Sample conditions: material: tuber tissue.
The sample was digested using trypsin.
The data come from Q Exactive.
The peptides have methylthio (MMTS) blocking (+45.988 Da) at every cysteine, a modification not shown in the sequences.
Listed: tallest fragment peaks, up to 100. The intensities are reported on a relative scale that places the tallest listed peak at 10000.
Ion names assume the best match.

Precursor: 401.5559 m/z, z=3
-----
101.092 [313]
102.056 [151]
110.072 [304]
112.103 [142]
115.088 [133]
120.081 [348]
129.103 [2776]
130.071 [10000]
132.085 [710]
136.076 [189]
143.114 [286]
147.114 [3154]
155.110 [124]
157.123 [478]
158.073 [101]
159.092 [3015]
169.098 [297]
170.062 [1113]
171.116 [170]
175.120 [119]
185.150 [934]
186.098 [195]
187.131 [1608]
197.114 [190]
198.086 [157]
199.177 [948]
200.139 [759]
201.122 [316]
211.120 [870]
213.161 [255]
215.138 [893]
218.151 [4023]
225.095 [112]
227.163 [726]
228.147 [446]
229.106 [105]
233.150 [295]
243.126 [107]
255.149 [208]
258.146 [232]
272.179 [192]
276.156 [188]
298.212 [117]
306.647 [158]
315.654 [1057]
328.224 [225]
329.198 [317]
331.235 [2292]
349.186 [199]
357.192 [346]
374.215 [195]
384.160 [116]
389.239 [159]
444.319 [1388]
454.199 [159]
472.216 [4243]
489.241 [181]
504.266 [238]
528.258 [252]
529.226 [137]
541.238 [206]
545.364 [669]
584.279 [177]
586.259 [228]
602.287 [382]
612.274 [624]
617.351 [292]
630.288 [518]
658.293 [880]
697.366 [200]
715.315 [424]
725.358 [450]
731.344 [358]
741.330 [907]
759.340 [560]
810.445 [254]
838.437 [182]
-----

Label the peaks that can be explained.
Imm-E 102.06
y1-H2O 129.10
y1 147.11
Imm-W 159.09
y2-H2O 200.14
y2-NH3 201.12
b2-NH3 211.12
TI internal 215.14
y2 218.15
b2 228.15
IIA internal 298.21
TII internal 328.22
a3 329.20
y3 331.24
b3 357.19
y4 444.32
b4-H2O 454.20
b4 472.22
y5 545.36
b5 658.29
a6 731.34
b6-H2O 741.33
b6 759.34

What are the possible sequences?
AREDWTIIAK
P(correct): 99%
Runners-up: nothing close

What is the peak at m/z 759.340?
That's b6 at m/z 759.340, in other words the first 6 residues (AREDWT), charge 1+.

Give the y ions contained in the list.
y1, y2, y3, y4 and y5.